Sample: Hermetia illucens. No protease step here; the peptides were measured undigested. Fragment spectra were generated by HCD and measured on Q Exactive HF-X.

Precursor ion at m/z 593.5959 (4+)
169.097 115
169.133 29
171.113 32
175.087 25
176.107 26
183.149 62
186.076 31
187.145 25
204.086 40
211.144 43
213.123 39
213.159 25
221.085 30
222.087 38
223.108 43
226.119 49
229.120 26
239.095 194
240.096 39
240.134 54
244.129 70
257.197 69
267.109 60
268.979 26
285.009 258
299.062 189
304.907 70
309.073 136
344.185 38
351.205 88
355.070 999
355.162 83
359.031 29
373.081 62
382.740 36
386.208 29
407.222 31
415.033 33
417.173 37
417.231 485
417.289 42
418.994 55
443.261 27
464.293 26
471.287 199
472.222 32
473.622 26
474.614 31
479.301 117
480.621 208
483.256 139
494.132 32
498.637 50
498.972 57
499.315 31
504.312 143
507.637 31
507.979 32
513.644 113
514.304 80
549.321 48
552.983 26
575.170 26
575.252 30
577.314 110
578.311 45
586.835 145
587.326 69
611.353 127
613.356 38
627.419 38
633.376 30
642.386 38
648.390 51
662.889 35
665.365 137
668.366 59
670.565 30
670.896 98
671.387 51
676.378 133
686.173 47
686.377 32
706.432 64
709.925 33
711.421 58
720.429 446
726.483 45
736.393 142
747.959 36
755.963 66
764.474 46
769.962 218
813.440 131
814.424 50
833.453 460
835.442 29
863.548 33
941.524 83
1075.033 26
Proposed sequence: RYSGLVHKKTLGVVPAADKKGF
Probability: 0.99
Modified residues: none
Molecular formula: C109H179N31O28
Protein match: Large ribosomal subunit protein eL28 (HERILL_LOCUS5507, A0A7R8UKU0)
Neutral mass: 2370.354 Da
Residues the ladder does not order: R1-L5, K9-L11, A17-D18, G21-F22
Fragment ions:
417.231	y8 2+
833.453	y8
720.429	b13 2+
769.962	b14 2+
480.621	b13 3+
736.393	y7
483.256	int(PAADK)
665.365	y6
676.378	b6
813.440	b7
611.353	int(PAADKK)
479.301	y4
513.644	b14 3+
577.314	b5
670.896	b12 2+
351.205	y3
355.162	int(PAAD)
941.524	b8
711.421	b13-H2O 2+
240.134	int(PAA)
223.108	y2
642.386	b11 2+
407.222	b7 2+
633.376	b11-H2O 2+
443.261	int(ADKK)
176.107	y3 2+